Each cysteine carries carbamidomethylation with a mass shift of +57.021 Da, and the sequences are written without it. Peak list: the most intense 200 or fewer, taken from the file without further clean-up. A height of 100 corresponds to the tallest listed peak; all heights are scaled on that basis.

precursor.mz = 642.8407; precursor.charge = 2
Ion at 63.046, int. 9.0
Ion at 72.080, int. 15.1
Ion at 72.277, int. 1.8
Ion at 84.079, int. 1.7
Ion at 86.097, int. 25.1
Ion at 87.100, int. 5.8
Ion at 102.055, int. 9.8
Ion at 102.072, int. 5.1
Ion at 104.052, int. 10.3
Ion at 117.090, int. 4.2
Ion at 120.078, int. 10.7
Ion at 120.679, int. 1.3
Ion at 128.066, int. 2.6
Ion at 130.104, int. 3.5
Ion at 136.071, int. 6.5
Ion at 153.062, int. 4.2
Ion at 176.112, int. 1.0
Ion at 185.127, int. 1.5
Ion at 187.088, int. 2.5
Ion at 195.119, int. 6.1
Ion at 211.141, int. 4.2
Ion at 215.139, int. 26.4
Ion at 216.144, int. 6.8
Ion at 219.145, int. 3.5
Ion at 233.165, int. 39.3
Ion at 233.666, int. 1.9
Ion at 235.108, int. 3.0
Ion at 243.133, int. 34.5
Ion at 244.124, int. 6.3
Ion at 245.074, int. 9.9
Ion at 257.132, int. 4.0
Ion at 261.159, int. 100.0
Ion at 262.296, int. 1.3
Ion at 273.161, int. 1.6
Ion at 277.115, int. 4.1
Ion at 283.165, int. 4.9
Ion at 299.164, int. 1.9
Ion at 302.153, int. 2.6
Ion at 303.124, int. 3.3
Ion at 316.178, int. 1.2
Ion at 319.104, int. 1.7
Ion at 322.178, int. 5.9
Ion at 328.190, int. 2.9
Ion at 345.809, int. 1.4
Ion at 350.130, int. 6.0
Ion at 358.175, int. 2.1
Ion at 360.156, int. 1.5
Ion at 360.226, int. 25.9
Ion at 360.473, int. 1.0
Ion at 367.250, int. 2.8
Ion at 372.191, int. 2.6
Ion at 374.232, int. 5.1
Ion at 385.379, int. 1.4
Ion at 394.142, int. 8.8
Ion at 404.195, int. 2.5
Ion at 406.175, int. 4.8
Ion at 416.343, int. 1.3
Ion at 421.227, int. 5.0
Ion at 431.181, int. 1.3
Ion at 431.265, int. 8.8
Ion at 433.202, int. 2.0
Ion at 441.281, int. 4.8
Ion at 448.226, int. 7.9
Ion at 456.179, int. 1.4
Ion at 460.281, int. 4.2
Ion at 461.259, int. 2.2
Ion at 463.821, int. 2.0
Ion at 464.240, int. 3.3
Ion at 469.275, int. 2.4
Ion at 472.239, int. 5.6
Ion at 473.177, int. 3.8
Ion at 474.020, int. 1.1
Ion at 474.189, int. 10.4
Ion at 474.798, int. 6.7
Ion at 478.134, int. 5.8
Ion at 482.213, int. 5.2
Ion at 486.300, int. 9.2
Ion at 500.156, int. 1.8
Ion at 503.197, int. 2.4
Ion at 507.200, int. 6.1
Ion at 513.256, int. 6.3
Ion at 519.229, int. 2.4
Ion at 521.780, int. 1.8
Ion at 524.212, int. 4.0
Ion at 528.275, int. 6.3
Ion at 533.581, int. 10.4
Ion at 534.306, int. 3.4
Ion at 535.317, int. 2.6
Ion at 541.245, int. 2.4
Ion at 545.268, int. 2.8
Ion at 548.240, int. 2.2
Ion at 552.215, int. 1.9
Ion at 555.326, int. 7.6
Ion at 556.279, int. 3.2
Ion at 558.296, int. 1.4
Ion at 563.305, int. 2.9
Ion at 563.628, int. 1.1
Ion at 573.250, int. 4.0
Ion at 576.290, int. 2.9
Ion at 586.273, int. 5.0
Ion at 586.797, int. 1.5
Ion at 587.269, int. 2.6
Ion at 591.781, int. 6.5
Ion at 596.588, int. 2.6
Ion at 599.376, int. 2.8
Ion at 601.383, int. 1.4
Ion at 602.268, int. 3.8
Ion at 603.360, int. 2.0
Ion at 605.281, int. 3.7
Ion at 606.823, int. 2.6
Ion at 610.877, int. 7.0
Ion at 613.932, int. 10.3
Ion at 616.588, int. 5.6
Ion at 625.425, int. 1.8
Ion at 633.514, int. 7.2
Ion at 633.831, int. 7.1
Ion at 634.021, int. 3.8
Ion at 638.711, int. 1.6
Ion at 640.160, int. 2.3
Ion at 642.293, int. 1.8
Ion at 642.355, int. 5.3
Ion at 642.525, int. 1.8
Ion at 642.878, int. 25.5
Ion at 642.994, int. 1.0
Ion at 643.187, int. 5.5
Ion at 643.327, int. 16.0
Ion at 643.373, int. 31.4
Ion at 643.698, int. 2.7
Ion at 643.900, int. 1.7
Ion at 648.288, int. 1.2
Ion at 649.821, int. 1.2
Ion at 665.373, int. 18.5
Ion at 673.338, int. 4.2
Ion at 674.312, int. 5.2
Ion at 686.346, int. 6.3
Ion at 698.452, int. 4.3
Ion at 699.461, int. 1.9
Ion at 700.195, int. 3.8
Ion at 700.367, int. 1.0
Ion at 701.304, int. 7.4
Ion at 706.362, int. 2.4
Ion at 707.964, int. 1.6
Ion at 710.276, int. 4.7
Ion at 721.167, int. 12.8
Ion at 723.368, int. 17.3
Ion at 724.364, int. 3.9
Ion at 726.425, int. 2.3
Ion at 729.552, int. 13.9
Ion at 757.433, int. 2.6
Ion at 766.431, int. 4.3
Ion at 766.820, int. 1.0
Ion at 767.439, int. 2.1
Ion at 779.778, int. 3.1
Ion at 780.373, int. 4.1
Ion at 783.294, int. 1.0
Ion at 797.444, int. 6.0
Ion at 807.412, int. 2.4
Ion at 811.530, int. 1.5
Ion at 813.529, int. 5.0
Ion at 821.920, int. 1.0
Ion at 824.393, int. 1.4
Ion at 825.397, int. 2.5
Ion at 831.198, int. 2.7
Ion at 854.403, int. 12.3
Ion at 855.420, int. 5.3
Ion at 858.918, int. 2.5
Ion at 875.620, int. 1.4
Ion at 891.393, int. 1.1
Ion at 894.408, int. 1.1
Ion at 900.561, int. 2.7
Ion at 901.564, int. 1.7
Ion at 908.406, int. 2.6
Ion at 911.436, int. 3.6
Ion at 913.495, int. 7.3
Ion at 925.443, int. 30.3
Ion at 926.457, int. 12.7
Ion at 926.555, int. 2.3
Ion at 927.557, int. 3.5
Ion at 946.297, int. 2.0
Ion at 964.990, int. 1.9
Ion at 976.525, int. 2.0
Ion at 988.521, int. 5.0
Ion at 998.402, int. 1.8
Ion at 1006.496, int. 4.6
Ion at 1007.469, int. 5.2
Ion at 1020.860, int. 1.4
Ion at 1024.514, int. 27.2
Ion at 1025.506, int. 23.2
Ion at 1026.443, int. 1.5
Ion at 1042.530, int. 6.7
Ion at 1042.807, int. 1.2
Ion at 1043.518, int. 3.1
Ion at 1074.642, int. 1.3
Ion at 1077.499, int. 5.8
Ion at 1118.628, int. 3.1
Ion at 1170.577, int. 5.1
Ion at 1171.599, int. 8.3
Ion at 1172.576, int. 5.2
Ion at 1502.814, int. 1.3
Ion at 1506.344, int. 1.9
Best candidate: LFVAMFDSLNK (very strong, 99%)
Matched intensity: 33% | Bonds covered: 9 of 10 | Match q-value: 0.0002 | Measured neutral mass: 1283.667 Da | Order not shown by the fragments: N10-K11
Peaks accounted for: {"261.159": "b2", "233.165": "a2", "925.443": "y8", "1024.514": "b9", "360.226": "b3", "86.097": "immonium L/I", "723.368": "y6", "72.080": "immonium V", "854.403": "y7", "120.078": "immonium F", "104.052": "immonium M", "394.142": "int. MFD", "431.265": "b4", "1171.599": "y10", "633.831": "p-H2O++", "244.124": "y2-NH3", "87.100": "immonium L/I 13C", "1007.469": "y9-NH3", "374.232": "y3", "1006.496": "b9-H2O", "911.436": "b8", "576.290": "y5", "908.406": "y8-NH3", "302.153": "int. VAM", "84.079": "immonium K-NH3", "558.296": "y5-H2O", "824.393": "b7"}

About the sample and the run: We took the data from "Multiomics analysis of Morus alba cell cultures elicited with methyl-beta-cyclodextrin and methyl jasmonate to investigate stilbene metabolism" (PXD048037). Material from Morus alba was analysed. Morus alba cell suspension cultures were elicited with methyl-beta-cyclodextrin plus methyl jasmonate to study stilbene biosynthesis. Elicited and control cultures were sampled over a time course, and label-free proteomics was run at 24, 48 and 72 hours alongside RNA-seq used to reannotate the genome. Experimental condition: material: suspension culture cells; extract: total protein, phenol extraction, tryptic digest; time: 48 h. The digest was prepared with trypsin. Fragmentation was carried out by CID, with 6550 iFunnel Q-TOF LC/MS as the instrument.